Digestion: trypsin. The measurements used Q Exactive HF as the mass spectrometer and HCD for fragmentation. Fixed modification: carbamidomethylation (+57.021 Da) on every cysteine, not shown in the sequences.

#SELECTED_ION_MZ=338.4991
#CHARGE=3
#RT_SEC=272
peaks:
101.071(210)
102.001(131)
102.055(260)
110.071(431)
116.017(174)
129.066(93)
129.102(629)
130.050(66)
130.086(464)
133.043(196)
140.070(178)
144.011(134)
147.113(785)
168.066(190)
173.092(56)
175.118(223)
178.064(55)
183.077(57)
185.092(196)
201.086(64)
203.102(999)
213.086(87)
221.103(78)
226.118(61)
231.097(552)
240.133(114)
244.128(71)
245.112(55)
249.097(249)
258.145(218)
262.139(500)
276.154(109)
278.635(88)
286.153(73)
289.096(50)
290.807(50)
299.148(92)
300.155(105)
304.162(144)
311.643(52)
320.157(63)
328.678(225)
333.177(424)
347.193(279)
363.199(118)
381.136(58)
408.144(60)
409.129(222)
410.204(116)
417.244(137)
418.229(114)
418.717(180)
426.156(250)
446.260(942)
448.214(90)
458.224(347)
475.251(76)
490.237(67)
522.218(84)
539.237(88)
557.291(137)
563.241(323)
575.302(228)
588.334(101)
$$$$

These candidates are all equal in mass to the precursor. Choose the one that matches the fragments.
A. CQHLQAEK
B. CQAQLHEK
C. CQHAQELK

Answer: A
Looking at matched b and y ions, we get 9 for A, 4 for B and 6 for C.

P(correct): 99%
Matched peaks: 147.113 = y1 | 129.102 = y1-H2O | 130.086 = y1-NH3 | 110.071 = imm. H | 458.224 = y4-NH3 | 347.193 = y3 | 102.055 = imm. E | 426.156 = b3 | 409.129 = b3-NH3 | 258.145 = y2-H2O | 101.071 = imm. Q | 133.043 = a1 | 418.717 = y7-NH3 2+ | 363.199 = y6 2+ | 418.229 = y7-H2O 2+ | 276.154 = y2 | 588.334 = y5 | 539.237 = b4 | 522.218 = b4-NH3 | 475.251 = y4 | 408.144 = b3-H2O | 289.096 = b2